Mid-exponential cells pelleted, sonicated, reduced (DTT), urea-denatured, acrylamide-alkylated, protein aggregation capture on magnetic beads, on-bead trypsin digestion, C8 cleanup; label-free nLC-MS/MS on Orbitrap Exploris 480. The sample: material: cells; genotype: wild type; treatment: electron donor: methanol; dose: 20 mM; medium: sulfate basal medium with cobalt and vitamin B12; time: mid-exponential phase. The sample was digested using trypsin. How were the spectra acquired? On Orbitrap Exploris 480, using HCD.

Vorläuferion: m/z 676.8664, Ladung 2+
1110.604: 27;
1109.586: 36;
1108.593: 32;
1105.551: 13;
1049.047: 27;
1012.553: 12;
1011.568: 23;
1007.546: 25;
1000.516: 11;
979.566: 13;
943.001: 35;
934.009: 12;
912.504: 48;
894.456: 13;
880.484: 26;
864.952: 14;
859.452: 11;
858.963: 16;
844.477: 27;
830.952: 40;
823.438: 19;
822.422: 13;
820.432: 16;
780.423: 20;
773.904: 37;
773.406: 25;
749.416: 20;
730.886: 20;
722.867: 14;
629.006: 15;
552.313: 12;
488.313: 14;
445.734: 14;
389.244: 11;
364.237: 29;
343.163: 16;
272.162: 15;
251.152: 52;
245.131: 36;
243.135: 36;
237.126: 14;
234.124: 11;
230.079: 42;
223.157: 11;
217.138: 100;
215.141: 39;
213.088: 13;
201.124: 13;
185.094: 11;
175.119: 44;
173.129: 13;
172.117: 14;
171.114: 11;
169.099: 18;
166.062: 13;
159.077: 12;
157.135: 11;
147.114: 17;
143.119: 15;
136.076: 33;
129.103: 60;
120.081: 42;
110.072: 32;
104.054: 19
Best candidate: MLTYDAAVVLEK 0.99
Modifications: none
Calculated mass: 1351.7057 Da
Precursor mass error: +9.2 ppm
Explained intensity: 25%
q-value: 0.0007
Precursor neutral mass: 1351.718 Da
Assignments:
| m/z | ion |
|---|---|
| 104.054 | immonium M |
| 129.103 | y1-H2O |
| 136.076 | immonium Y |
| 147.114 | y1 |
| 217.138 | a2 |
| 245.131 | b2 |
| 389.244 | y3 |
| 488.313 | y4 |
| 844.477 | y8 |
| 1007.546 | y9 |
| 1108.593 | y10 |